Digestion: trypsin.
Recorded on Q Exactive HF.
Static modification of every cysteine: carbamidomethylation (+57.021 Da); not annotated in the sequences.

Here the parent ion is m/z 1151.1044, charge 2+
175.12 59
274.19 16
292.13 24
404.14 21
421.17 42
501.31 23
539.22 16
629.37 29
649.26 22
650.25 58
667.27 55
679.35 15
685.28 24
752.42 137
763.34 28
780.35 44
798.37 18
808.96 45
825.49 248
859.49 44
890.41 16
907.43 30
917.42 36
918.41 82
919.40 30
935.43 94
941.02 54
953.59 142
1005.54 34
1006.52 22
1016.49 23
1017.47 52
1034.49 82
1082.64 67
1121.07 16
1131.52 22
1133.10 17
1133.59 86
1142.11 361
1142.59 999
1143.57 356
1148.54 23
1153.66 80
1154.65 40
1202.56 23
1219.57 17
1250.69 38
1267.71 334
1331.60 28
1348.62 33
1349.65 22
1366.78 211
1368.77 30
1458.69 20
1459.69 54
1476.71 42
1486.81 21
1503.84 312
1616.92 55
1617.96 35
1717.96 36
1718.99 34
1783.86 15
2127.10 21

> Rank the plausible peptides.
QYEYTIHVNAEKPVQGAVVR
Posterior probability: 0.99
Lower-ranked matches: none

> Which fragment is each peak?
| m/z | ion |
|---|---|
| 175.12 | y1 |
| 274.19 | y2 |
| 501.31 | y5 |
| 629.37 | y6 |
| 825.49 | y8 |
| 953.59 | y9 |
| 1082.64 | y10 |
| 1153.66 | y11 |
| 1267.71 | y12 |
| 1366.78 | y13 |
| 1503.84 | y14 |
| 752.42 | y14++ |
| 1616.92 | y15 |
| 808.96 | y15++ |
| 1717.96 | y16 |
| 859.49 | y16++ |
| 941.02 | y17++ |
| 1005.54 | y18++ |
| 292.13 | b2 |
| 421.17 | b3 |
| 685.28 | b5 |
| 798.37 | b6 |
| 935.43 | b7 |
| 1034.49 | b8 |
| 1148.54 | b9 |
| 1219.57 | b10 |
| 1348.62 | b11 |
| 1476.71 | b12 |
| 2127.10 | b19 |
| 1250.69 | y12-NH3 |
| 1486.81 | y14-NH3 |
| 404.14 | b3-NH3 |
| 667.27 | b5-H2O |
| 780.35 | b6-H2O |
| 917.42 | b7-H2O |
| 918.41 | b7-NH3 |
| 1016.49 | b8-H2O |
| 1017.47 | b8-NH3 |
| 1131.52 | b9-NH3 |
| 1202.56 | b10-NH3 |
| 1331.60 | b11-NH3 |
| 1458.69 | b12-H2O |
| 1459.69 | b12-NH3 |
| 1783.86 | b15-NH3 |
| 907.43 | a7 |
| 1142.59 | parent-NH3++ |

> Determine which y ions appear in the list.
y1, y2, y5, y6, y8, y9, y10, y11, y12, y13, y14, y15, y16, y17 and y18.

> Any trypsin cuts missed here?
None were missed.